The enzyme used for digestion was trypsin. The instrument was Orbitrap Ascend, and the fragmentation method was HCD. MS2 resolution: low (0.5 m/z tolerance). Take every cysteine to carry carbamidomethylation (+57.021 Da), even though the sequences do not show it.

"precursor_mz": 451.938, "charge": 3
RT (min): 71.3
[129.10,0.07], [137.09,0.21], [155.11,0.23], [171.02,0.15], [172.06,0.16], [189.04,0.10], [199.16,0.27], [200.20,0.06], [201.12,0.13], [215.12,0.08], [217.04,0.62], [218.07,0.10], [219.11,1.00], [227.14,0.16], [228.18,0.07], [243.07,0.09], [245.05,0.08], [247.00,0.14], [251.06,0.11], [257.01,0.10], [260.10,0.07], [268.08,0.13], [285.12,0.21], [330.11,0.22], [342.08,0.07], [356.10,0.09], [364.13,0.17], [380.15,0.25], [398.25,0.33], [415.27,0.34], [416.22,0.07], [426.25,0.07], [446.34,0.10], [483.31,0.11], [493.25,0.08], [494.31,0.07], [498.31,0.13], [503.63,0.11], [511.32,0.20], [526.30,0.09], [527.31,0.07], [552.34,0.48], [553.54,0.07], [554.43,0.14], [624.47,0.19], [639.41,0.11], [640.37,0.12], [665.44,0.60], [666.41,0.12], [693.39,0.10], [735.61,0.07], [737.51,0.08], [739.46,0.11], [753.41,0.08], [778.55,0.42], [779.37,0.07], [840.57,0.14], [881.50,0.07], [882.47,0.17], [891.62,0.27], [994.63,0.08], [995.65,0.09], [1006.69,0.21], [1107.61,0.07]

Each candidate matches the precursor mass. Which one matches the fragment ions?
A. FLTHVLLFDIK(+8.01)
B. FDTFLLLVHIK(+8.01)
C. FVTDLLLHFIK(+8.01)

Answer: C
Matches among the b and y ions: 3 for A, 6 for B and 13 for C.

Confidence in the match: secure
Fragment annotation: 137.09 is y1-H2O+; 155.11 is y1+; 219.11 is a2+; 268.08 is y2+; 330.11 is b3-H2O+; 398.25 is y3-NH3+; 415.27 is y3+; 416.22 is y3+ isotope; 552.34 is y4+; 553.54 is y4+ isotope; 554.43 is y9++; 665.44 is y5+; 666.41 is y5+ isotope; 778.55 is y6+; 779.37 is y6+ isotope; 891.62 is y7+; 1006.69 is y8+; 1107.61 is y9+